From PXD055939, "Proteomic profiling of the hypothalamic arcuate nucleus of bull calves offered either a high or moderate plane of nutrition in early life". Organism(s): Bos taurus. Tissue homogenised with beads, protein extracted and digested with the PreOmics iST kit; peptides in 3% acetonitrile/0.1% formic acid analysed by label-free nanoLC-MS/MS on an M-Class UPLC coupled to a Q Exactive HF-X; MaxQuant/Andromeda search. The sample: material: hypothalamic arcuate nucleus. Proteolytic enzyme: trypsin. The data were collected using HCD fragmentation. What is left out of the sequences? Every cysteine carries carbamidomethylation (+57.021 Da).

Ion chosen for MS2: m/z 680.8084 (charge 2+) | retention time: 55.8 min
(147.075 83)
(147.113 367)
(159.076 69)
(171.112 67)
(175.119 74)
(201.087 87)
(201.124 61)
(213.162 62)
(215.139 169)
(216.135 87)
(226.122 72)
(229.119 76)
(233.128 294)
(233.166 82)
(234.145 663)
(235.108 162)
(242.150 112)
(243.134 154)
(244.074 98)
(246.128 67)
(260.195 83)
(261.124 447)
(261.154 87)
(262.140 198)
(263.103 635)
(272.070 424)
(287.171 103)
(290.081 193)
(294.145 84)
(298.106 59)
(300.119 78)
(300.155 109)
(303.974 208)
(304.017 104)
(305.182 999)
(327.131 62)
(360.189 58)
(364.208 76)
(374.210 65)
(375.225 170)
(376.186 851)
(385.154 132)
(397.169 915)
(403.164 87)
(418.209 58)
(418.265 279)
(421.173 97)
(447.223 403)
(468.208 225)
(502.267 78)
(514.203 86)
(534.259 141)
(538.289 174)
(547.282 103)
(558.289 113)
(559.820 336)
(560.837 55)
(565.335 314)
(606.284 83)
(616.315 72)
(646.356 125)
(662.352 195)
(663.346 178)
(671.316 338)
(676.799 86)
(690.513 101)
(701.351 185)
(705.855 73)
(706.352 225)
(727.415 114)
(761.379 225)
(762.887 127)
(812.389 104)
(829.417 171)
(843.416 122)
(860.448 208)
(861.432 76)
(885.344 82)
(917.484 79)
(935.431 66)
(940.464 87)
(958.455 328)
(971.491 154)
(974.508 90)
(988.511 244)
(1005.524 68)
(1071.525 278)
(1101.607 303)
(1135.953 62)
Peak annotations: 147.113 = y1, 262.140 = y2, 272.070 = b2-18, 290.081 = b2, 375.225 = y3, 385.154 = b3-18, 403.164 = b3, 514.203 = b4-18, 538.289 = y4, 701.351 = y5, 812.389 = y6-17, 829.417 = y6, 958.455 = y7
Possible sequences: {"ECIEQYYLDK": 0.99}
Theoretical neutral mass: 1359.6017 Da
Bond coverage: 8 of 9
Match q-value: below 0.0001
Source protein: BAI1 associated protein 3 (BAIAP3, A0AAA9TLY5)
Protein positions: 956-965
Taxon: Bos taurus
Order taken from the database: E1-C2